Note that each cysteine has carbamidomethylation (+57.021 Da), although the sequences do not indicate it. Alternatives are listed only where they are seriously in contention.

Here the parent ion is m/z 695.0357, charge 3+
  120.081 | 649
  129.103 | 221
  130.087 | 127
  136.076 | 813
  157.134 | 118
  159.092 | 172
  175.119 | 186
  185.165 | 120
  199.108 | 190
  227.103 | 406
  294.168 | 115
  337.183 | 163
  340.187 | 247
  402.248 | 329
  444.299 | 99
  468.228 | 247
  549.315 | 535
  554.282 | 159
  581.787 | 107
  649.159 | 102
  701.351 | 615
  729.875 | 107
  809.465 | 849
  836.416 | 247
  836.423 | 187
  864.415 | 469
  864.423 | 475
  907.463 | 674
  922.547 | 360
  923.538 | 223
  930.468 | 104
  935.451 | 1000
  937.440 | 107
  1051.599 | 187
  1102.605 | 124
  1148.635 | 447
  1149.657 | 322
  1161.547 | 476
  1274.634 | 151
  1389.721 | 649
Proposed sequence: RHPYFYAPELLFFAK(fo)R
Est. probability: 0.90
Formula: C103H143N25O22
Monoisotopic mass: 2082.0840 Da
Share of listed intensity explained: 72%
Bonds covered: 11 of 15
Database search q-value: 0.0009
Protein match: Albumin (ALB, P02768)
Protein positions: 169-184
Species: Homo sapiens
Neutral mass: 2082.085 Da
Ion assignments:
935.45	b7
809.47	y6
136.08	immonium Y
907.46	a7
120.08	immonium F
701.35	b5
549.32	y4
1161.55	b9
864.42	b6
1148.64	y9
227.10	internal PE
922.55	y7
402.25	y3
468.23	b7++
340.19	y5-NH3++
199.11	internal PE-CO
836.42	a6
1051.60	y8
175.12	y1
554.28	b4
1274.63	b10
294.17	b2

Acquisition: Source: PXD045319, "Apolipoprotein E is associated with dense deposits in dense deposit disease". The origin of the sample is Homo sapiens. The peptides result from digestion with trypsin.